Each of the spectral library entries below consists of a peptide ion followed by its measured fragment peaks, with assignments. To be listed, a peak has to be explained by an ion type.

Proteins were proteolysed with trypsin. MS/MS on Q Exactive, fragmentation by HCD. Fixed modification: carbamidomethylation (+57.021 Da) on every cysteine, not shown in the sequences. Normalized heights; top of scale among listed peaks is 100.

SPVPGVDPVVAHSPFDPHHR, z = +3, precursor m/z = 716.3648
110.072[20] imm H
120.081[18] imm F
157.097[32] a2
175.119[29] y1
185.092[73] b2
254.150[11] int(VPG)
266.150[8] b3-H2O
284.160[32] b3
369.177[38] int(PGVD)
546.291[100] y4
621.978[17] y17^3
739.381[11] y13-H2O^2
748.382[41] y13^2
805.889[9] y14^2
883.938[12] y16^2
905.439[31] y7
923.948[9] y17-NH3^2
932.468[73] y17^2
992.469[18] y8
1129.521[13] y9
1200.565[13] y10
Probability: 0.99